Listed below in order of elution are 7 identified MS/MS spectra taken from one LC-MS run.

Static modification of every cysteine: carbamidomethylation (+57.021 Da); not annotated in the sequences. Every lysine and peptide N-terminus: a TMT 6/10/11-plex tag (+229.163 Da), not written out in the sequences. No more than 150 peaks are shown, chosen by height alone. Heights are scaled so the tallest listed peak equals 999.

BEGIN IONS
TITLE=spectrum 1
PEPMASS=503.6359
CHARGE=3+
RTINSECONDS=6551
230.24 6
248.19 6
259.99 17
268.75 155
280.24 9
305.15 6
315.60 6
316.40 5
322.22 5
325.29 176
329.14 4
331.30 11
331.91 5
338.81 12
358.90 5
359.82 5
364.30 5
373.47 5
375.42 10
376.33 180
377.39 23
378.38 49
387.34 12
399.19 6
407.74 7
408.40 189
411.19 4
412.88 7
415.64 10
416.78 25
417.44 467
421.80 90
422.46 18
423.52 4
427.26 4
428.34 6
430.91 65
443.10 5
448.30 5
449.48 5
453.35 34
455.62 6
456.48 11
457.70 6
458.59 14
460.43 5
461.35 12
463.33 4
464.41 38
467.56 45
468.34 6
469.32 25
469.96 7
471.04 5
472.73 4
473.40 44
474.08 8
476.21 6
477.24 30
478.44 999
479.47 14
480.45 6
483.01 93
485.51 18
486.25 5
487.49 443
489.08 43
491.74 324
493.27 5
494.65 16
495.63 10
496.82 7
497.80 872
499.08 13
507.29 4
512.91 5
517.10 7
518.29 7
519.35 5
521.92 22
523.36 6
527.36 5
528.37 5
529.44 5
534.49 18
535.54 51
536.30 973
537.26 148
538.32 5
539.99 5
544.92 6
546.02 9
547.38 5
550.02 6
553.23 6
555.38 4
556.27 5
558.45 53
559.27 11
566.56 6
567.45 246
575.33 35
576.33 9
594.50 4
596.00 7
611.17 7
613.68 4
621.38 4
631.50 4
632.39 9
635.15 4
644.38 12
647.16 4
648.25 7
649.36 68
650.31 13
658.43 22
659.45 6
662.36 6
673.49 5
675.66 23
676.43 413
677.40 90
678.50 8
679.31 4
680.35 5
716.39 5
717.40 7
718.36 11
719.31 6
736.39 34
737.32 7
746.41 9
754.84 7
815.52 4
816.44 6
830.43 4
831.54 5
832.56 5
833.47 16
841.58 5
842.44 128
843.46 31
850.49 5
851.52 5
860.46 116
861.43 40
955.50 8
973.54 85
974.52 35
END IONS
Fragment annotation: 376.33 y(1) +K | 536.30 y(2) +C | 268.75 y(2)++ | 649.36 y(3) +I | 325.29 y(3)++ | 736.39 y(4) +S | 417.44 y(5)++ +P | 575.33 b(3) +VVF | 676.43 b(4) +T | 860.46 b(6) +PS | 430.91 b(6)++ | 973.54 b(7) +I | 487.49 b(7)++ | 567.45 b(8)++ +C | 408.40 y(5)-H2O++ | 658.43 b(4)-H2O | 378.38 b(5)-H2O++ | 842.44 b(6)-H2O | 421.80 b(6)-H2O++ | 478.44 b(7)-H2O++ | 497.80 p-H2O+++ | 377.39 y(1) 13C | 537.26 y(2) 13C | 576.33 b(3) 13C | 650.31 y(3) 13C | 659.45 b(4)-H2O 13C | 677.40 b(4) 13C | 737.32 y(4) 13C | 843.46 b(6)-H2O 13C | 861.43 b(6) 13C | 974.52 b(7) 13C
Peptide call: VVFTPSICK (very high, 99%)

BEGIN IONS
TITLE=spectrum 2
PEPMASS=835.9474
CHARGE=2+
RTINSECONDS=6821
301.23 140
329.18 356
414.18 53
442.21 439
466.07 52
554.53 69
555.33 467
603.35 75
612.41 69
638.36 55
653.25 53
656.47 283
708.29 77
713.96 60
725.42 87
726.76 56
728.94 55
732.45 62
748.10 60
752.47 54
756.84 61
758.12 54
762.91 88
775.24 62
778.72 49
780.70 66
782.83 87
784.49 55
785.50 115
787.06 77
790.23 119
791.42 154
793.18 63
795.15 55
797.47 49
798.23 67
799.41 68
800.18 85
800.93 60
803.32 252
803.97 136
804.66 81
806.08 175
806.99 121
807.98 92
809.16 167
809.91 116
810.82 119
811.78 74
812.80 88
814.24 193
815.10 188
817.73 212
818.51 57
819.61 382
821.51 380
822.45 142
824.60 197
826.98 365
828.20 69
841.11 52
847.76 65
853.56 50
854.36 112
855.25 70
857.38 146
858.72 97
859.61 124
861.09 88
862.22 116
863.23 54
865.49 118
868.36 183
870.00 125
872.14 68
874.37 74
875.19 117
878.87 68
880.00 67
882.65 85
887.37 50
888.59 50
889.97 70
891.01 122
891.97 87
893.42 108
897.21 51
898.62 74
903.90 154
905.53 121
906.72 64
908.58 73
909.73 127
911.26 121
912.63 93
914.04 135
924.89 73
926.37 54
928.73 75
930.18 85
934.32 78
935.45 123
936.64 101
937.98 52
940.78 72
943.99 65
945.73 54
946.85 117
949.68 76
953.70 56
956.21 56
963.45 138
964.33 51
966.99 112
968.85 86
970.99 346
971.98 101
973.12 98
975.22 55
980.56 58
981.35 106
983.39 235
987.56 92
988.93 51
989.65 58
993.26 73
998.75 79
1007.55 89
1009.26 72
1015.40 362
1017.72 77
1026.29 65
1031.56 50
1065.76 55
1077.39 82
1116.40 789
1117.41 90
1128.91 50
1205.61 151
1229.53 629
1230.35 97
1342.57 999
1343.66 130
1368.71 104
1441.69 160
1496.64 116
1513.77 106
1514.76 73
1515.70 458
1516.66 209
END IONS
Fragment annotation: 708.29 y(6) | 868.36 y(7) +C | 1015.40 y(8) +F | 1116.40 y(9) +T | 1229.53 y(10) +L | 1342.57 y(11) +L | 329.18 b(1) +V | 442.21 b(2) +L | 555.33 b(3) +L | 656.47 b(4) +T | 803.32 b(5) +F | 963.45 b(6) +C | 1077.39 b(7) +N | 1205.61 b(8) +Q | 1368.71 b(9) +Y | 1496.64 b(11) +GA | 638.36 b(4)-H2O | 785.50 b(5)-H2O | 301.23 a(1) | 414.18 a(2) | 935.45 a(6) | 826.98 p-H2O++ | 964.33 b(6) 13C | 1117.41 y(9) 13C | 1230.35 y(10) 13C | 1343.66 y(11) 13C
Peptide call: VLLTFCNQYGAR (very high, 99%)

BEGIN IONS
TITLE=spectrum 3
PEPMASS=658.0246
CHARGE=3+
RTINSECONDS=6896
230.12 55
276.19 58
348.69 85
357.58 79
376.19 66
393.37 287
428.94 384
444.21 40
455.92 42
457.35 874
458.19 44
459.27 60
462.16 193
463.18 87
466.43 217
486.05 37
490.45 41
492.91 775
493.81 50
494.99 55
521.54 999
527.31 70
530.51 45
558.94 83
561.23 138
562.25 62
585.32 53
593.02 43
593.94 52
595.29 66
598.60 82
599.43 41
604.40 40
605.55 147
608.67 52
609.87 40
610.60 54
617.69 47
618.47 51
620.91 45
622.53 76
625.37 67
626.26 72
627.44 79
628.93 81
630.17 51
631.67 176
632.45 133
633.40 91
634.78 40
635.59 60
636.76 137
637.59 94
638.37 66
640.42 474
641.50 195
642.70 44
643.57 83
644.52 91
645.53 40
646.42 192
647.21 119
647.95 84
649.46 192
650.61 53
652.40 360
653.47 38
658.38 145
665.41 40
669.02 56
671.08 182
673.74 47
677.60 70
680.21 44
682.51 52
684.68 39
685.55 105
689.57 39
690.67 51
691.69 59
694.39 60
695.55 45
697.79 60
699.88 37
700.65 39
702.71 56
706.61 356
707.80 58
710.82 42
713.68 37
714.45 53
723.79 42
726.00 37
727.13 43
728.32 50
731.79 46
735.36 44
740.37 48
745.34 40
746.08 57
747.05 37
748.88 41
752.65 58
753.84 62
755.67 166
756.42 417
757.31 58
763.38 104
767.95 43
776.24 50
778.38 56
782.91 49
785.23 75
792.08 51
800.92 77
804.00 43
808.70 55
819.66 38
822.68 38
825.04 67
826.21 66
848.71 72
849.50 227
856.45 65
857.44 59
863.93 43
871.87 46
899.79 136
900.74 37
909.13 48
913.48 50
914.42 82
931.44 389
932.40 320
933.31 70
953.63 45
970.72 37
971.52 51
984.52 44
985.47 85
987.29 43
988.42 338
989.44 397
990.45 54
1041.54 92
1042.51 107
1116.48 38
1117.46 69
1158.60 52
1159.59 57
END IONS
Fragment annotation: 276.19 y(2) +TR | 462.16 y(3) +W | 561.23 y(4) +V | 763.38 y(6) +MA | 931.44 y(8) +PA | 466.43 y(8)++ | 988.42 y(9) +G | 1116.48 y(11) +GA | 558.94 y(11)++ | 714.45 b(6) | 393.37 b(7)++ +A | 856.45 b(8) +A | 428.94 b(8)++ | 457.35 b(9)++ +G | 984.52 b(10) +A | 492.91 b(10)++ | 1041.54 b(11) +G | 521.54 b(11)++ | 605.55 b(13)++ +PA | 671.08 b(14)++ +M | 706.61 b(15)++ +A | 899.79 b(18)++ +VWT | 914.42 y(8)-NH3 | 652.40 p-H2O+++ | 562.25 y(4) 13C
Peptide call: VAAATAAAGAGPAMAVWTR (very high, 99%)

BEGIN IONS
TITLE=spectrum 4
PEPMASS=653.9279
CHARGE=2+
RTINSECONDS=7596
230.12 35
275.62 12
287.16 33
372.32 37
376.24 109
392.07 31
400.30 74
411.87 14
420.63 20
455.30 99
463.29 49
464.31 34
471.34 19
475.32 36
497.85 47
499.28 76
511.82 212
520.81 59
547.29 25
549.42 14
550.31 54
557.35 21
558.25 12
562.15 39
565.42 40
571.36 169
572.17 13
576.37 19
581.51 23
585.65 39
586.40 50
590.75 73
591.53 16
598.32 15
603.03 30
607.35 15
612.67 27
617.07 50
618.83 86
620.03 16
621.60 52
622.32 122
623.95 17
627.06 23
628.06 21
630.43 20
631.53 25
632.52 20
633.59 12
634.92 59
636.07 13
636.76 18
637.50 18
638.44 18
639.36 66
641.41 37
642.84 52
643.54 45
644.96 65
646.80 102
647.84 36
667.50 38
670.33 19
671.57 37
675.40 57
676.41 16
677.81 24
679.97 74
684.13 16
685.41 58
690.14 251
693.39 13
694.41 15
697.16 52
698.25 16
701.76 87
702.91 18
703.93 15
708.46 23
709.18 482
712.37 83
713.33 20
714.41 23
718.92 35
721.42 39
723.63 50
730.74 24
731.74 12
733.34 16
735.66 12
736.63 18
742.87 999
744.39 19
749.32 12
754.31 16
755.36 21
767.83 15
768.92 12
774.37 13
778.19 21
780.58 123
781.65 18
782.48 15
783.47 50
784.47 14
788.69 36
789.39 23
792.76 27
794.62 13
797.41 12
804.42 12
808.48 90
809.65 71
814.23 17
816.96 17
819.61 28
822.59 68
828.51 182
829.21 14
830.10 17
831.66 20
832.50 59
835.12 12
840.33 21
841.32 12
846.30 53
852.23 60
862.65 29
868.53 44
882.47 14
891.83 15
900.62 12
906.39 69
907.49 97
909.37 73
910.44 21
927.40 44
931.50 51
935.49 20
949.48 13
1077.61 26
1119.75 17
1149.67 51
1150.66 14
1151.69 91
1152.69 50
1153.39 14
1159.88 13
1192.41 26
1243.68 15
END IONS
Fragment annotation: 376.24 y(1) +K | 475.32 y(2) +V | 622.32 y(3) +F | 721.42 y(4) +V | 808.48 y(5) +S | 907.49 y(6) +V | 287.16 b(1) +G | 400.30 b(2) +I | 499.28 b(3) +V | 586.40 b(4) +S | 685.41 b(5) +V | 832.50 b(6) +F | 931.50 b(7) +V | 372.32 a(2)
Peptide call: GIVSVFVK (high, 90%)

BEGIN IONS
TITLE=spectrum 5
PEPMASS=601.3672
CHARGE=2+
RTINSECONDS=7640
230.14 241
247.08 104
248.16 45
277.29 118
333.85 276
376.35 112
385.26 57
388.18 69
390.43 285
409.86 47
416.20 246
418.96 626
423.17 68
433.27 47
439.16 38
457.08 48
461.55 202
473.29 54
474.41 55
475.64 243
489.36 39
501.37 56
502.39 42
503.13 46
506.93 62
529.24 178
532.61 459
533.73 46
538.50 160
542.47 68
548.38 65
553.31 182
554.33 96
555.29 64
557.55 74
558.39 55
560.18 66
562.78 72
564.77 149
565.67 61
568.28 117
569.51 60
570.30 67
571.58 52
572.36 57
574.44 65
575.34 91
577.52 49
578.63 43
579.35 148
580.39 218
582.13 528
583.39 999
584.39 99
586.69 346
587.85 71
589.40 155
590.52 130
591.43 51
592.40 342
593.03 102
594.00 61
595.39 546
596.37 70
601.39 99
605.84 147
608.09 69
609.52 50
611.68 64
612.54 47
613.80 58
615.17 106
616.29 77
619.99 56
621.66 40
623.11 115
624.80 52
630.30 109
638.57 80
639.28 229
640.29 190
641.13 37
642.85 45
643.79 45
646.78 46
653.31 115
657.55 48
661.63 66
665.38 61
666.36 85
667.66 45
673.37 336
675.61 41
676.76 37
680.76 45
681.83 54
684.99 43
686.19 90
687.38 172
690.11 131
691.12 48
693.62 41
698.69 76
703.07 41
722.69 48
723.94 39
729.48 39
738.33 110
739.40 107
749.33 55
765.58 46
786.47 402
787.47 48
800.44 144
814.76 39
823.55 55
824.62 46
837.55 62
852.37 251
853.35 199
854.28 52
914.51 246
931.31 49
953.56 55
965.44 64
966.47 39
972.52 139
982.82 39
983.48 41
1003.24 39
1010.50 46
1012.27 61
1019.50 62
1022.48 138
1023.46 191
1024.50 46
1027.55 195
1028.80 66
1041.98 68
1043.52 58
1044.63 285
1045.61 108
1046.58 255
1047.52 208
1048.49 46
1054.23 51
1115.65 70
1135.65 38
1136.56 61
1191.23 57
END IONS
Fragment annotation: 572.36 y(5) | 673.37 y(6) +T | 786.47 y(7) +L | 416.20 b(1) +W | 529.24 b(2) +L | 630.30 b(3) +T | 687.38 b(4) +G | 800.44 b(5) +L | 914.51 b(6) +N | 1027.55 b(7) +L | 388.18 a(1) | 501.37 a(2) | 592.40 p-H2O++ | 787.47 y(7) 13C
Peptide call: WLTGLNLR (high, 90%)

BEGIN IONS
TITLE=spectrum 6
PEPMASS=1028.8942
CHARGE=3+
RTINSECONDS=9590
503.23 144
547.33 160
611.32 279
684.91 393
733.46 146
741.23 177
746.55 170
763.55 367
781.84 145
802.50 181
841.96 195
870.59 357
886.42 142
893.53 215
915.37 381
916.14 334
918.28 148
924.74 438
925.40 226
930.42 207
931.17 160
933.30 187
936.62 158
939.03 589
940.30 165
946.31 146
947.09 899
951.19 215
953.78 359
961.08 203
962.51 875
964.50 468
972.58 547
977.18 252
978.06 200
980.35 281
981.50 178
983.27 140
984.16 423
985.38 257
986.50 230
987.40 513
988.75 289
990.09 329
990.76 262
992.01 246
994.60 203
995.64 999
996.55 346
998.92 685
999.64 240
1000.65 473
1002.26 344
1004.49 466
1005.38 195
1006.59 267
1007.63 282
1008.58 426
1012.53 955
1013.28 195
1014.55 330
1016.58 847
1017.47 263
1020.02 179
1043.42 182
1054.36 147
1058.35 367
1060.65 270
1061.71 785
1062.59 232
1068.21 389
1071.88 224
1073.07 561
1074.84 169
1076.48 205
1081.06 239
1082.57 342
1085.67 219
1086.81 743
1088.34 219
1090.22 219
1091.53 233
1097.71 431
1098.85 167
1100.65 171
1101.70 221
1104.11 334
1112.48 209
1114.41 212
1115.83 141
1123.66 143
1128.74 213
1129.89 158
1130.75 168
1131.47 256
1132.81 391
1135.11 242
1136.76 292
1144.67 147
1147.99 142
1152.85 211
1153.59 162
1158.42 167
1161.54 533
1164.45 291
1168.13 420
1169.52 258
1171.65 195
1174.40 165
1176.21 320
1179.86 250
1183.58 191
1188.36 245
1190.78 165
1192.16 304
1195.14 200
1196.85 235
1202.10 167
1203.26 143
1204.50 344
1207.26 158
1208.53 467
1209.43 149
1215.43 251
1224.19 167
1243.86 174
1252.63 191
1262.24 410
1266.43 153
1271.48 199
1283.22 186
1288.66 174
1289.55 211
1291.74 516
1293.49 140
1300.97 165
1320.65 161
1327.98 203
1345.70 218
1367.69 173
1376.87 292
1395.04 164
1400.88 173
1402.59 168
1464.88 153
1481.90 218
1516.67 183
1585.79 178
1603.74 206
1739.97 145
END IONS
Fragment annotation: 503.23 y(5) | 763.55 y(7) +ME | 962.51 y(9) +AQ | 1061.71 y(10) +V | 1208.53 y(11) +F | 1345.70 y(12) +H | 1516.67 y(14) +NG | 1603.74 y(15) +S | 802.50 y(15)++ | 1081.06 y(20)++ | 924.74 b(7) | 684.91 b(11)++ | 1481.90 b(12) +L | 1739.97 b(15) +SNG | 870.59 b(15)++ | 939.03 b(16)++ +H | 1012.53 b(17)++ +F | 1097.71 b(19)++ +VA | 1161.54 b(20)++ +Q | 1291.74 b(22)++ +ME | 1376.87 b(24)++ +GL | 1062.59 y(10) 13C | 1209.43 y(11) 13C
Peptide call: LRPGSPSLALFLSNGHFVAQMEGLGTR (very high, 99%)

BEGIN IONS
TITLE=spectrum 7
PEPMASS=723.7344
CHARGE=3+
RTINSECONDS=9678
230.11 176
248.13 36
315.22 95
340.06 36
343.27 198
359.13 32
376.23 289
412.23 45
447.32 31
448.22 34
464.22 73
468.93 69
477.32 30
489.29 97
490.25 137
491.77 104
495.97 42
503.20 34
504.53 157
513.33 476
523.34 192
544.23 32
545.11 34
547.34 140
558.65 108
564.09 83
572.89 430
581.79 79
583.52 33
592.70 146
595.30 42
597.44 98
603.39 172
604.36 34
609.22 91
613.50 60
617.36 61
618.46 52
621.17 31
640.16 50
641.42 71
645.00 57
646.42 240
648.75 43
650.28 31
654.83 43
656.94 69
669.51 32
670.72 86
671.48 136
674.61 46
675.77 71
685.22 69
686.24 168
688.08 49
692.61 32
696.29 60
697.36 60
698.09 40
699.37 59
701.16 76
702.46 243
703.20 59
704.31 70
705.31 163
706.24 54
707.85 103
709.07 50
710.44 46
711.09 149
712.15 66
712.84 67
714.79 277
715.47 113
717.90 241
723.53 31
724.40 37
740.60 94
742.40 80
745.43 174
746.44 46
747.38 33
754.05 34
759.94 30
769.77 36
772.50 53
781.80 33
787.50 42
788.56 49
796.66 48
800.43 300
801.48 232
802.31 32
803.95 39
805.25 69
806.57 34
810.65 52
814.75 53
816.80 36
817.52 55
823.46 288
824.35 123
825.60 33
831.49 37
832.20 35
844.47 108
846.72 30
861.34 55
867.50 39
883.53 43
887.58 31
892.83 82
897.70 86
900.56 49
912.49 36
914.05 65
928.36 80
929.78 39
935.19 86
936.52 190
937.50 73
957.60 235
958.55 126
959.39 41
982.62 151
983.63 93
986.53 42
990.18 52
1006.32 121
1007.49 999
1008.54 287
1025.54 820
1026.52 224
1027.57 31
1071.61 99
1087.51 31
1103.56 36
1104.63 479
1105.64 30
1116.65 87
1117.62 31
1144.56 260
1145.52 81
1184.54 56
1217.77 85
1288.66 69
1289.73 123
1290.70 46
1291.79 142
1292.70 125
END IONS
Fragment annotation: 376.23 y(1) +K | 523.34 y(2) +F | 800.43 y(4) +NY | 1025.54 y(6) +PQ | 513.33 y(6)++ | 581.79 y(7)++ +H | 935.19 y(13)++ | 448.22 b(2) +AF | 595.30 b(3) +F | 823.46 b(5) +EV | 936.52 b(6) +L | 504.53 b(7)++ +A | 1144.56 b(8) +H | 572.89 b(8)++ | 742.40 b(11)++ +PQN | 897.70 b(13)++ +YF | 1007.49 b(7) or y(6)-H2O | 717.90 p-H2O+++ | 824.35 b(5) 13C | 937.50 b(6) 13C | 1026.52 y(6) 13C | 1145.52 b(8) 13C
Peptide call: AFFEVLAHPQNYFK (very high, 99%)

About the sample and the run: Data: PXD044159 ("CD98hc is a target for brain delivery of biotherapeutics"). Sample origin: Homo sapiens. The peptides result from digestion with trypsin. The mass spectrometer used was Orbitrap Fusion, with CID as the fragmentation method. The fragment scans are low resolution (about ±0.5 m/z).